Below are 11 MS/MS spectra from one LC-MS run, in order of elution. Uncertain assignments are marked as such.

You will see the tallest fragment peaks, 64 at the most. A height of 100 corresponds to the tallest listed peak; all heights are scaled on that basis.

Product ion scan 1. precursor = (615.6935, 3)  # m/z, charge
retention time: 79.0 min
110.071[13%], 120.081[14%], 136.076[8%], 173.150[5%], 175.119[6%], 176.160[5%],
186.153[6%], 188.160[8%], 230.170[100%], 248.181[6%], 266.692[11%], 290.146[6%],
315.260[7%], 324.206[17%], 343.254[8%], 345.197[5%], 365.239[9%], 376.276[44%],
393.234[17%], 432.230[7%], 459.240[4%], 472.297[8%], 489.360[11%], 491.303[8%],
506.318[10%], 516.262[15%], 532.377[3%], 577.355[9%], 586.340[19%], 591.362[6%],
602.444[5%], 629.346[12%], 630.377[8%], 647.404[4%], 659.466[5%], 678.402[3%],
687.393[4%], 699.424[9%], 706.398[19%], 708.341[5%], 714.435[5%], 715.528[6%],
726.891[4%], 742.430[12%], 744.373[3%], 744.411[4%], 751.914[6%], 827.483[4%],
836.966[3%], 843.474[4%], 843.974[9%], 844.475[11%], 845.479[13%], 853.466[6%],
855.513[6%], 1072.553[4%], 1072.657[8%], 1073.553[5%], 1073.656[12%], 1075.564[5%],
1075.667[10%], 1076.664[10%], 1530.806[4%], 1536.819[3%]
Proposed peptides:
1. [TMT6plex]-IENLQEQLRDK[TMT6plex] isolated at M+1 99%
Matched peaks:
m/z 230.17: tag ion
m/z 315.26: a1
m/z 324.21: y3^2+
m/z 343.25: b1
m/z 376.28: y1
m/z 472.30: b2
m/z 491.30: y2
m/z 586.34: b3
m/z 630.38: y3-NH3
m/z 647.40: y3
m/z 699.42: b4
m/z 827.48: b5

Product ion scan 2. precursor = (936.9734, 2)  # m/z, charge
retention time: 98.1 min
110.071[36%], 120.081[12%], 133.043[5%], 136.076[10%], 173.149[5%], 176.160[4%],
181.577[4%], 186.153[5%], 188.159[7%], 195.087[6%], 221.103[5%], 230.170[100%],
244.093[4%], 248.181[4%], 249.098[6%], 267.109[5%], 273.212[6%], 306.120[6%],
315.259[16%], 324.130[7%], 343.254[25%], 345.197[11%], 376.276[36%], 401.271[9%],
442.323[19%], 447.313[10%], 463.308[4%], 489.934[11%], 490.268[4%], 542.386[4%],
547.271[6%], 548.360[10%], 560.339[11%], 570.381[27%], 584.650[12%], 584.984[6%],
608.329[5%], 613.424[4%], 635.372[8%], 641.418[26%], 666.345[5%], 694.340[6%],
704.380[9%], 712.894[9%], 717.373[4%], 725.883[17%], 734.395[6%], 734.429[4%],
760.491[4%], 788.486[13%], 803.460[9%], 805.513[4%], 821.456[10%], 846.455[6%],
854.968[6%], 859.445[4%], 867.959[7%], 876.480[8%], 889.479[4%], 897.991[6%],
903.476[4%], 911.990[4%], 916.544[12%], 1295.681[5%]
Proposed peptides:
1. [TMT6plex]-DW[Oxidation]FIEM[Oxidation]PTESK[TMT6plex] 25%
Matched peaks:
m/z 120.08: F immonium
m/z 230.17: tag ion
m/z 345.20: b1
m/z 376.28: y1
m/z 463.31: y2
m/z 547.27: b2
m/z 666.35: a3
m/z 694.34: b3

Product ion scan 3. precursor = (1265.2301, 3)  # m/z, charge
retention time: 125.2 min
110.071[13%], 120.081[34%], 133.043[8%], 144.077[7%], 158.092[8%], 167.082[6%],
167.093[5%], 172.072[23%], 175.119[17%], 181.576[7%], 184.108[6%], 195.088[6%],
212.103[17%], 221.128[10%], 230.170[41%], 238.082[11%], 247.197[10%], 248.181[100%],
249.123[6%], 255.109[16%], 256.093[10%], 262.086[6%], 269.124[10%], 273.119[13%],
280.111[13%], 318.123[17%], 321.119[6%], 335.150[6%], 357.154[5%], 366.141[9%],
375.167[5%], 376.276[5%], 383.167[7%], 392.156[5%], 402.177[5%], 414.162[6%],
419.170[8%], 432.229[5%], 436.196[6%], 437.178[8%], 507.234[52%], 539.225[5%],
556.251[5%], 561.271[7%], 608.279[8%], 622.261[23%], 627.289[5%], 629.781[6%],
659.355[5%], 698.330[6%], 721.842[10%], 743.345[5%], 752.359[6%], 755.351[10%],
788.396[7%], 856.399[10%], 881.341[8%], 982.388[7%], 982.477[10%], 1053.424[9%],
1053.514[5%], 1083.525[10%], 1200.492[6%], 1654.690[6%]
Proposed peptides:
1. GNPNC[Carbamidomethyl]LVGIGEHIWLGEIDENSFHSIDDPNC[Carbamidomethyl]ER 55%
Matched peaks:
m/z 110.07: H immonium
m/z 120.08: F immonium
m/z 133.04: C(cam) immonium
m/z 144.08: a2
m/z 158.09: y1-NH3
m/z 172.07: b2
m/z 175.12: y1
m/z 269.12: b3
m/z 366.14: b4-NH3
m/z 383.17: b4
m/z 755.35: b7
m/z 982.48: b10

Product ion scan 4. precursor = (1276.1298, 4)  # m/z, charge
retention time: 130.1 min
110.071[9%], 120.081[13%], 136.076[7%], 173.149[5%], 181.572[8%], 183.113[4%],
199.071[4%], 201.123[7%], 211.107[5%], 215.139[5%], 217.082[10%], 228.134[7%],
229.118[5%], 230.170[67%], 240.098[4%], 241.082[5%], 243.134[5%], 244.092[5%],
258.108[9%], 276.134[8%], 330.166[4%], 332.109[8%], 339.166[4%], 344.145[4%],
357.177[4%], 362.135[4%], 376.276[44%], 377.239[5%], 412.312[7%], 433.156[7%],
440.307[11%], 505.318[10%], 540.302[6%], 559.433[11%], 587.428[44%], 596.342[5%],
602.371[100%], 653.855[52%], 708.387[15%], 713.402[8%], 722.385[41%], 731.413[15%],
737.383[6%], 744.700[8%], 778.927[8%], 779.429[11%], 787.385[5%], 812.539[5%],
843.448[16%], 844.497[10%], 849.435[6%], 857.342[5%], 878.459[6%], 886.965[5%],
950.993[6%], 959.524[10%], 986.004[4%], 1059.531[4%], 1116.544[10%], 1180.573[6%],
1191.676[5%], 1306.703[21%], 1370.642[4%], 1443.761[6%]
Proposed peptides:
1. [TMT6plex]-K[TMT6plex]PQSYEDHIESQSEDQYSELFQVQEITTDDIDLEPEK[TMT6plex] isolated at M+1 90%
Matched peaks:
m/z 110.07: H immonium
m/z 120.08: F immonium
m/z 136.08: Y immonium
m/z 199.07: internal ES-H2O
m/z 201.12: internal DI-CO
m/z 215.14: internal IT
m/z 217.08: internal ES
m/z 228.13: internal QV
m/z 229.12: internal DI
m/z 230.17: tag ion
m/z 240.10: internal QE-H2O
m/z 243.13: internal IE
m/z 244.09: internal DQ
m/z 258.11: internal QE
m/z 276.13: internal FQ
m/z 330.17: internal IES
m/z 332.11: internal SED
m/z 339.17: internal VQE-H2O
m/z 344.15: internal DDI
m/z 357.18: internal VQE
m/z 376.28: y1
m/z 433.16: internal TTDD
m/z 505.32: y2
m/z 559.43: a1
m/z 587.43: b1
m/z 596.34: b6^2+
m/z 602.37: y3
m/z 653.86: b7^2+
m/z 713.40: y4-H2O
m/z 722.39: b8^2+
m/z 731.41: y4
m/z 744.70: b15^3+
m/z 778.93: b9^2+
m/z 779.43: b9^2+ 13C
m/z 787.39: b16^3+
m/z 812.54: b3
m/z 843.45: b10^2+
m/z 844.50: y5
m/z 886.97: b11^2+
m/z 950.99: b12^2+
m/z 959.52: y6
m/z 986.00: b13-NH3^2+
m/z 1116.54: b15^2+
m/z 1180.57: b16^2+
m/z 1191.68: b6
m/z 1306.70: b7
m/z 1443.76: b8

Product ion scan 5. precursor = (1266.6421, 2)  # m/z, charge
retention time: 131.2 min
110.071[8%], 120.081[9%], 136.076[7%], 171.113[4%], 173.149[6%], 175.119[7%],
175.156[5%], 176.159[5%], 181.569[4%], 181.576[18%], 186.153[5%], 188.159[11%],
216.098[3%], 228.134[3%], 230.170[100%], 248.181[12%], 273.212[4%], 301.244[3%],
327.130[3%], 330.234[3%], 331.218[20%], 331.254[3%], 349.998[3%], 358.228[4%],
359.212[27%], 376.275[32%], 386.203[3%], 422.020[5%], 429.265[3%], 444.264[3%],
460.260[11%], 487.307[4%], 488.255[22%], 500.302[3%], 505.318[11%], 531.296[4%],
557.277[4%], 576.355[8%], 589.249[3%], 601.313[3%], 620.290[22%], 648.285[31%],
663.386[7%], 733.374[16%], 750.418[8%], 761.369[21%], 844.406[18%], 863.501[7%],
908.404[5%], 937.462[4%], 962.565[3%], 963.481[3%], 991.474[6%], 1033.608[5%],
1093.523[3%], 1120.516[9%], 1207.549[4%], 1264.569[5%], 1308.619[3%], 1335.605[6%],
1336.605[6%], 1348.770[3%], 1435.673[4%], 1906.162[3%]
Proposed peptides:
1. [TMT6plex]-EEC[Carbamidomethyl]LM[Oxidation]FESGAVAVLSSAEK[TMT6plex] isolated at M+1 99%
Matched peaks:
m/z 120.08: F immonium
m/z 171.11: internal AV
m/z 216.10: internal SGA
m/z 228.13: internal GAV
m/z 230.17: tag ion
m/z 331.22: a1
m/z 359.21: b1
m/z 376.28: y1
m/z 460.26: a2
m/z 487.31: y2-H2O
m/z 488.26: b2
m/z 505.32: y2
m/z 576.36: y3
m/z 620.29: a3
m/z 648.29: b3
m/z 663.39: y4
m/z 733.37: a4
m/z 750.42: y5
m/z 761.37: b4
m/z 844.41: b5-CH4SO
m/z 863.50: y6
m/z 908.40: b5
m/z 962.57: y7
m/z 991.47: b6-CH4SO
m/z 1033.61: y8
m/z 1120.52: b7-CH4SO
m/z 1207.55: b8-CH4SO
m/z 1264.57: b9-CH4SO
m/z 1335.61: b10-CH4SO
m/z 1336.61: b10-CH4SO 13C

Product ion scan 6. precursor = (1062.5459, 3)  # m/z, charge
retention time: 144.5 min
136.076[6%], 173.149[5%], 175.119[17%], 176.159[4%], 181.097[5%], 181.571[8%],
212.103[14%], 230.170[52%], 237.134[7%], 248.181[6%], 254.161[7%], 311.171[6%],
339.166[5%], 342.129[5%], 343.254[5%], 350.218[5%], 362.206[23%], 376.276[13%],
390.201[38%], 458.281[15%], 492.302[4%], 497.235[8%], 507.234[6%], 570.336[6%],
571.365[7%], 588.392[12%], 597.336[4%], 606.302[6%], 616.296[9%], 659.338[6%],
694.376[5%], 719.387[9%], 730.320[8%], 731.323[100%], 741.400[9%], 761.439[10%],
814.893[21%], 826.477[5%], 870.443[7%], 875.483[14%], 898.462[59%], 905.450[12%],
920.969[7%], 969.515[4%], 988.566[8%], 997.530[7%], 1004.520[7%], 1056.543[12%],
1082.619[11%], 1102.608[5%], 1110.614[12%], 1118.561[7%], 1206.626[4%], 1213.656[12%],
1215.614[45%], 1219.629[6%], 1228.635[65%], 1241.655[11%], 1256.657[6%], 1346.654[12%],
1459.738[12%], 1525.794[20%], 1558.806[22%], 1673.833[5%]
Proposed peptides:
1. [TMT6plex]-LDLW[Trp->Kynurenin]NLNNDTEVPTASISVEGNPALNR 90%
Matched peaks:
m/z 175.12: y1
m/z 230.17: tag ion
m/z 343.25: b1
m/z 458.28: b2
m/z 570.34: y5
m/z 571.37: b3
m/z 741.40: y7
m/z 761.44: b4
m/z 870.44: y8
m/z 875.48: b5
m/z 969.52: y9
m/z 988.57: b6
m/z 1056.54: y10
m/z 1102.61: b7
m/z 1256.66: y12
m/z 1525.79: y15

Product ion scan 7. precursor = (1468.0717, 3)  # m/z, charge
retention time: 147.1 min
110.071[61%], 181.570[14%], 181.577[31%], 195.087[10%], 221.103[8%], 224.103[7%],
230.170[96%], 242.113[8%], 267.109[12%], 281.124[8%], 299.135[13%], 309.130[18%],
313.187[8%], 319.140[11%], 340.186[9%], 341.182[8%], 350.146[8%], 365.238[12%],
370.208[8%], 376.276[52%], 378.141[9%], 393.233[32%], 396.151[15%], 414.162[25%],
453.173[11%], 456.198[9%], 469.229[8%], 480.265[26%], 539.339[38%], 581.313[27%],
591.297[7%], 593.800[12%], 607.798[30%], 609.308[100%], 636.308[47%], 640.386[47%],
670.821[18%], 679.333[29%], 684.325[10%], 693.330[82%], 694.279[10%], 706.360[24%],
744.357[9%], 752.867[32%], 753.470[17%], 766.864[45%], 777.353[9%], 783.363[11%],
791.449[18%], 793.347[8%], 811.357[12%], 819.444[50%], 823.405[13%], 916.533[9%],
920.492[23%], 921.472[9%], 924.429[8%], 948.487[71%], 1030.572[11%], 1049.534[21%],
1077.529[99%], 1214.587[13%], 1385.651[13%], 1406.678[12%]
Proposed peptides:
1. [TMT6plex]-YSEPLEEHGNFLITVPGGSDGPSGVLIC[Carbamidomethyl]SENYITYK[TMT6plex] isolated at M+1 99%
Matched peaks:
m/z 110.07: H immonium
m/z 195.09: internal HG
m/z 224.10: internal GPS-H2O
m/z 230.17: tag ion
m/z 242.11: internal GPS
m/z 267.11: internal EH
m/z 299.14: internal PGGS
m/z 309.13: internal HGN
m/z 319.14: internal GNF
m/z 340.19: internal EPL
m/z 341.18: internal PSGV
m/z 365.24: a1
m/z 376.28: y1
m/z 378.14: internal EEH-H2O
m/z 393.23: b1
m/z 396.15: internal EEH
m/z 414.16: internal PGGSD
m/z 453.17: internal EEHG
m/z 456.20: internal HGNF
m/z 469.23: internal EPLE
m/z 480.27: b2
m/z 539.34: y2
m/z 581.31: a3
m/z 591.30: b3-H2O
m/z 607.80: b8^2+
m/z 609.31: b3
m/z 636.31: b9^2+
m/z 640.39: y3
m/z 684.33: b10-H2O^2+
m/z 693.33: b10^2+
m/z 706.36: b4
m/z 753.47: y4
m/z 766.86: b11^2+
m/z 791.45: a5
m/z 819.44: b5
m/z 823.41: b12^2+
m/z 916.53: y5
m/z 920.49: a6
m/z 921.47: b14-H2O^2+
m/z 948.49: b6
m/z 1030.57: y6
m/z 1049.53: a7
m/z 1077.53: b7
m/z 1214.59: b8
m/z 1385.65: b10
m/z 1406.68: y9

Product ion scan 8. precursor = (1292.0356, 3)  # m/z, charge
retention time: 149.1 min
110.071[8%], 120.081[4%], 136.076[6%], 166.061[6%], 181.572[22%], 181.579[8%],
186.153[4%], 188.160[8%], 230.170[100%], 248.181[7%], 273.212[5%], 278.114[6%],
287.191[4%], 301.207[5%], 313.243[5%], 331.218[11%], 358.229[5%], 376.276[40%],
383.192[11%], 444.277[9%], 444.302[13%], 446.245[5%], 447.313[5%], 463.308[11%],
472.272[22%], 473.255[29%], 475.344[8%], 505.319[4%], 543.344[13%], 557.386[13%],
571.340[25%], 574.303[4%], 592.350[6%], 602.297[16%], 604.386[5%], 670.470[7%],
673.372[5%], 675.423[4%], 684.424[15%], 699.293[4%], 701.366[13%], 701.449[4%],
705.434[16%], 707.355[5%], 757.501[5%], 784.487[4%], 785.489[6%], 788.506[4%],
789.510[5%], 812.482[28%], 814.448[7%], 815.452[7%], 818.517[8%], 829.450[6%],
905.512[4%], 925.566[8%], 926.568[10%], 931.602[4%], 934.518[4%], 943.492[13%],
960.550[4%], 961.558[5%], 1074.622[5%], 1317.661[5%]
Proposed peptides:
1. [TMT6plex]-AGDEVLEWNGK[TMT6plex]PLPGATNEEVYNIILESK[TMT6plex] isolated at M+1 98%
Matched peaks:
m/z 136.08: Y immonium
m/z 230.17: tag ion
m/z 273.21: a1
m/z 301.21: b1
m/z 358.23: b2
m/z 376.28: y1
m/z 463.31: y2
m/z 473.26: b3
m/z 574.30: a4
m/z 592.35: y3
m/z 602.30: b4
m/z 673.37: a5
m/z 701.37: b5
m/z 705.43: y4
m/z 814.45: b6
m/z 815.45: b6 13C
m/z 818.52: y5
m/z 829.45: b11^2+
m/z 931.60: y6
m/z 934.52: b13^2+
m/z 943.49: b7

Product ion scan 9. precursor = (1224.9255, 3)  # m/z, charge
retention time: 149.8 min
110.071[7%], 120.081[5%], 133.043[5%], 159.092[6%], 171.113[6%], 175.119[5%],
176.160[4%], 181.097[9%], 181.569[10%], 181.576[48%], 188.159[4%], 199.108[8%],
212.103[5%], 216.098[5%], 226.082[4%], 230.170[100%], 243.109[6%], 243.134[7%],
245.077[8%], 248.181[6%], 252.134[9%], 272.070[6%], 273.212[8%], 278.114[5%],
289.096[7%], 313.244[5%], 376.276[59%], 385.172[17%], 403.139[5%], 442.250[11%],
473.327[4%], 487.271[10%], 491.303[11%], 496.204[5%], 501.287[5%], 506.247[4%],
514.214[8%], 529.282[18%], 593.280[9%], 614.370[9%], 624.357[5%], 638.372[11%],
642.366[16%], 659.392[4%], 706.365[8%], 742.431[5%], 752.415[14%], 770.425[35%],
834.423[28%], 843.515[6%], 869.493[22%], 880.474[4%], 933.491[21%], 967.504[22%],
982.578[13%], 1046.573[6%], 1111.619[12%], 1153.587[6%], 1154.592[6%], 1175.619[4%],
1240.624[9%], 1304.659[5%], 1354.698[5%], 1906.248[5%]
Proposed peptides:
1. [TMT6plex]-M[Oxidation]ESIQVLEEC[Carbamidomethyl]QNPTADEVLSWSQNFDK[TMT6plex] isolated at M+1 98%
Matched peaks:
m/z 120.08: F immonium
m/z 133.04: C(cam) immonium
m/z 159.09: W immonium
m/z 230.17: tag ion
m/z 376.28: y1
m/z 385.17: internal PTAD
m/z 403.14: internal C[Carbamidomethyl]QN
m/z 442.25: b2-CH4SO
m/z 491.30: y2
m/z 506.25: b2
m/z 514.21: internal PTADE
m/z 529.28: b3-CH4SO
m/z 593.28: b3
m/z 638.37: y3
m/z 642.37: b4-CH4SO
m/z 706.37: b4
m/z 752.42: y4
m/z 770.43: b5-CH4SO
m/z 834.42: b5
m/z 869.49: b6-CH4SO
m/z 880.47: y5
m/z 933.49: b6
m/z 967.50: y6
m/z 982.58: b7-CH4SO
m/z 1046.57: b7
m/z 1111.62: b8-CH4SO
m/z 1153.59: y7
m/z 1154.59: y7 13C
m/z 1175.62: b8
m/z 1240.62: y8
m/z 1304.66: b9

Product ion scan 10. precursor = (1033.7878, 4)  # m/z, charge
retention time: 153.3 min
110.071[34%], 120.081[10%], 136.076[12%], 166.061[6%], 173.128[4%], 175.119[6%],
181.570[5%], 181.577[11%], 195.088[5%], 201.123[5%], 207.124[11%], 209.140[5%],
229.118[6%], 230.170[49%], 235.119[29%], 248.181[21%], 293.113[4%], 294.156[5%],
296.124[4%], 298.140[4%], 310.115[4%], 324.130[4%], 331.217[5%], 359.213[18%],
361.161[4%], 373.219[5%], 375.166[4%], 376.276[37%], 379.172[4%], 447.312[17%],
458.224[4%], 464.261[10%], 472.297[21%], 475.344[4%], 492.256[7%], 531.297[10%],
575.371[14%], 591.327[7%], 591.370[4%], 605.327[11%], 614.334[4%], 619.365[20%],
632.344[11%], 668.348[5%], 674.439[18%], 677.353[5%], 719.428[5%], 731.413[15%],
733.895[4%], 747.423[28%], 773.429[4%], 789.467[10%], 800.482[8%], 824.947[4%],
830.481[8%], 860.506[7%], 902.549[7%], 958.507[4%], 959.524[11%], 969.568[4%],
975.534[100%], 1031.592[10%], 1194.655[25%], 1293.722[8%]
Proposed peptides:
1. [TMT6plex]-ELFQIDPHSGLVTVTGALDYEEGHVYELDVQAK[TMT6plex] isolated at M+1 99%
Matched peaks:
m/z 110.07: H immonium
m/z 120.08: F immonium
m/z 136.08: Y immonium
m/z 173.13: internal VT-CO
m/z 195.09: internal GH
m/z 201.12: internal VT
m/z 207.12: internal PH-CO
m/z 229.12: internal ID
m/z 230.17: tag ion
m/z 235.12: internal PH
m/z 293.11: internal YE
m/z 294.16: internal GHV
m/z 324.13: internal EGH
m/z 331.22: a1
m/z 359.21: b1
m/z 376.28: y1
m/z 379.17: internal PHSG
m/z 447.31: y2
m/z 472.30: b2
m/z 492.26: internal PHSGL
m/z 575.37: y3
m/z 591.33: internal PHSGLV
m/z 591.37: a3
m/z 605.33: b8^2+
m/z 619.37: b3
m/z 668.35: b10-H2O^2+
m/z 674.44: y4
m/z 677.35: b10^2+
m/z 719.43: a4
m/z 733.90: b11^2+
m/z 747.42: b4
m/z 789.47: y5
m/z 824.95: b13-H2O^2+
m/z 860.51: b5
m/z 902.55: y6
m/z 958.51: b6-NH3
m/z 975.53: b6
m/z 1031.59: y7
m/z 1194.66: y8
m/z 1293.72: y9

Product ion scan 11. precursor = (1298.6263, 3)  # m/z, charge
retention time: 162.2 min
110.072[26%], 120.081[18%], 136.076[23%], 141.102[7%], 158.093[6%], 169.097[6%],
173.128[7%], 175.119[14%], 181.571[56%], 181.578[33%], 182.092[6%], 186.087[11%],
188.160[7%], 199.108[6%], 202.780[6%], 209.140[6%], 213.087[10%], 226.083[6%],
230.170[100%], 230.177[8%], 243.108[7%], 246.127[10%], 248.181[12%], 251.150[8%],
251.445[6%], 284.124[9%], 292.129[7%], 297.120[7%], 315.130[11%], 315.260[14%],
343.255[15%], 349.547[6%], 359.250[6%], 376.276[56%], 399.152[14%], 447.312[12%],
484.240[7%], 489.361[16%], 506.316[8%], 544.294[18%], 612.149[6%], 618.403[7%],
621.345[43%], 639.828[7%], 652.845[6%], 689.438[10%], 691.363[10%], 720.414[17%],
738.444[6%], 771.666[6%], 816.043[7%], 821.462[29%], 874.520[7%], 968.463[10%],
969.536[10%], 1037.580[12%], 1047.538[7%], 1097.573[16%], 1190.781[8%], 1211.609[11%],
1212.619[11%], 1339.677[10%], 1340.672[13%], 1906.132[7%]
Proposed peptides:
1. [TMT6plex]-LYDVTFENAGM[Oxidation]YQC[Carbamidomethyl]IAEN[Deamidated]AYGSIYANAELK[TMT6plex] 55%
2. [TMT6plex]-LYDVTFEN[Deamidated]AGM[Oxidation]YQC[Carbamidomethyl]IAENAYGSIYANAELK[TMT6plex] 15%
3. [TMT6plex]-LYDVTFENAGM[Oxidation]YQ[Deamidated]C[Carbamidomethyl]IAENAYGSIYANAELK[TMT6plex] 10%
Matched peaks (best match):
m/z 120.08: F immonium
m/z 136.08: Y immonium
m/z 230.17: tag ion
m/z 243.11: internal NAG
m/z 292.13: internal AYG
m/z 297.12: internal ENA-H2O
m/z 315.13: internal ENA
m/z 315.26: a1
m/z 343.26: b1
m/z 359.25: y1-NH3
m/z 376.28: y1
m/z 489.36: y2
m/z 506.32: b2
m/z 618.40: y3
m/z 621.35: b3
m/z 689.44: y4
m/z 720.41: b4
m/z 821.46: b5
m/z 874.52: y6
m/z 1037.58: y7
m/z 1097.57: b7
m/z 1211.61: b8
m/z 1212.62: b8 13C
m/z 1339.68: b10
m/z 1340.67: b10 13C

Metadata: Source species: Mus musculus. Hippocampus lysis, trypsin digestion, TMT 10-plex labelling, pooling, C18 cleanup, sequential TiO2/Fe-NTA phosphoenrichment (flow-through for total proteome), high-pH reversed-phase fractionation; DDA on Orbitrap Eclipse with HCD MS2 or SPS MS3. Sample details: strain: C57BL/6J background; material: hippocampus; time: postnatal day 20; extract: total proteome (phospho-enrichment flow-through), high-pH reversed-phase fraction; tmt mix: 5 control and 5 Ndr1/2 double knockout hippocampi; fraction: high-pH fraction 4. The sample was digested using trypsin. MS2 spectra: HCD, acquired on Orbitrap Eclipse.